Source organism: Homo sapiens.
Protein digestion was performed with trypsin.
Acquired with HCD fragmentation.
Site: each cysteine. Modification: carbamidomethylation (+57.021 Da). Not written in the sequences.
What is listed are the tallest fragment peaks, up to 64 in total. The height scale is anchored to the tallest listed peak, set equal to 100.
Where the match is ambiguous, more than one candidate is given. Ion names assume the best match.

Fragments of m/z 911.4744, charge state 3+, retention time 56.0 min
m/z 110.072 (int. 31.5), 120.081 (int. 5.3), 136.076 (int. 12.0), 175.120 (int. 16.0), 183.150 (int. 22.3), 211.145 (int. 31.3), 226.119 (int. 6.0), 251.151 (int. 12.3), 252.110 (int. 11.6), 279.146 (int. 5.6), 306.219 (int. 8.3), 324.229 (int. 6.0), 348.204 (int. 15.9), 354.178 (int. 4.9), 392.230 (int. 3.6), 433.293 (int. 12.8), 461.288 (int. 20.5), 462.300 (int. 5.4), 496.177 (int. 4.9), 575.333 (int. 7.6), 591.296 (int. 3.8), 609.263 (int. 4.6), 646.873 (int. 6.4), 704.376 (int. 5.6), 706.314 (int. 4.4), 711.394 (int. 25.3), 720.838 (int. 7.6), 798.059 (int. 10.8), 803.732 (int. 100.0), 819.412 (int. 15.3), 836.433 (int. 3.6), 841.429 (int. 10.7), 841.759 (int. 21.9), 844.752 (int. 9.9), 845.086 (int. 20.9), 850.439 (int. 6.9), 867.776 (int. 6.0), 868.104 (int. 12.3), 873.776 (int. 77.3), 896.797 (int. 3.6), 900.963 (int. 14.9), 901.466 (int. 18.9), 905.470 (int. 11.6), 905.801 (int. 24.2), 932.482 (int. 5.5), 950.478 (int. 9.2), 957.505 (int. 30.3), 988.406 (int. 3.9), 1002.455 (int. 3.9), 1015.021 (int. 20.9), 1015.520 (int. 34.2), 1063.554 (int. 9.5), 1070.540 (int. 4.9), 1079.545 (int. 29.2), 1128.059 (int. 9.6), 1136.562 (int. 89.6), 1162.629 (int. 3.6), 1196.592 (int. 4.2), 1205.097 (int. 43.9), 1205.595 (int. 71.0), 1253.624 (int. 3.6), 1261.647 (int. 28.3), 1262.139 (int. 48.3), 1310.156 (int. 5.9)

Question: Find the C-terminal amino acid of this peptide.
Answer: Arginine, i.e. R.

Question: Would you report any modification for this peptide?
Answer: No modifications to list.

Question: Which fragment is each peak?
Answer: 175.120 = y1 | 646.873 = y10 2+ | 711.394 = y11 2+ | 850.439 = y13 2+ | 900.963 = y14 2+ | 957.505 = y15 2+ | 1015.021 = y16 2+ | 1079.545 = y17 2+ | 1136.562 = y18 2+ | 1205.097 = y19 2+ | 803.732 = y19 3+ | 1310.156 = y21 2+ | 873.776 = y21 3+ | 211.145 = b2 | 324.229 = b3 | 461.288 = b4 | 575.333 = b5 | 704.376 = b6 | 932.482 = b8 | 1196.592 = b10 | 720.838 = b12 2+ | 950.478 = y7-NH3 | 1063.554 = y8-NH3 | 1162.629 = y9-NH3 | 841.429 = y13-H2O 2+ | 1070.540 = y17-H2O 2+ | 1128.059 = y18-NH3 2+ | 306.219 = b3-H2O | 1015.520 = b9-H2O | 183.150 = a2 | 433.293 = a4 | 905.470 = p-H2O 3+ | 905.801 = p-NH3 3+ | 251.151 = int IH | 252.110 = int HN | 348.204 = int PIH | 496.177 = int HNED | 706.314 = int PIHNED | 110.072 = imm H | 120.081 = imm F | 136.076 = imm Y | 901.466 = y14 2+ M+1 | 1205.595 = y19 2+ M+1

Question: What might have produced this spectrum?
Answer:
  IPIHNEDITYDELVLMMQRVFR (confidence 0.99)